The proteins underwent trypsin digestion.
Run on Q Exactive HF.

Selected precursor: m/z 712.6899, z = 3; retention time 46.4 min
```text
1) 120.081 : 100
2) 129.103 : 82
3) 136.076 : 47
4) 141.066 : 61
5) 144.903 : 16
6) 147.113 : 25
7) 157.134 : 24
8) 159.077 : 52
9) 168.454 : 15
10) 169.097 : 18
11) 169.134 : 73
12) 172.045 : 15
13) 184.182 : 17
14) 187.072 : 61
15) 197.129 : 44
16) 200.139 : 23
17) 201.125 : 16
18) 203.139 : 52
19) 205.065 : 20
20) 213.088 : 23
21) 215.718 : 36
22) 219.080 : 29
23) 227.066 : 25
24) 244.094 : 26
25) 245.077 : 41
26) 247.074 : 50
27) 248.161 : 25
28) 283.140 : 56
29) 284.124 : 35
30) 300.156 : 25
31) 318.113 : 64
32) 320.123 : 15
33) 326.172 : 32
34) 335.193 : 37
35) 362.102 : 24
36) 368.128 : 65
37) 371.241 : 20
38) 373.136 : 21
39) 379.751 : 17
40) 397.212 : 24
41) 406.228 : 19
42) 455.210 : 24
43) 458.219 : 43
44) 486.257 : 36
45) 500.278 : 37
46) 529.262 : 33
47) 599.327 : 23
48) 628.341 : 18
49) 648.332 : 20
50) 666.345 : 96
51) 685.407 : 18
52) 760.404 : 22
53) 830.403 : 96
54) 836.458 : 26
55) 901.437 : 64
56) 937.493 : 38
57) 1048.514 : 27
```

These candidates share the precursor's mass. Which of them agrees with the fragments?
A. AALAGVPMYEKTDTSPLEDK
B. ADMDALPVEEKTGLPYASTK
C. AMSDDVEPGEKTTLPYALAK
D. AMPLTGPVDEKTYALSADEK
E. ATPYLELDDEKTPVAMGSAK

Choice B, ADMDALPVEEKTGLPYASTK.

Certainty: 0.99
Fragment matches: 129.103 y1-18, 136.076 immonium Y, 147.113 y1, 159.077 a2, 187.072 b2, 248.161 y2, 300.156 internal-DAL, 318.113 b3, 326.172 internal-PVE, 335.193 y3, 362.102 internal-DMD, 406.228 y4, 486.257 internal-VEEK, 648.332 y6-18, 666.345 y6, 760.404 y14(2+), 836.458 y8, 901.437 b17(2+), 937.493 y9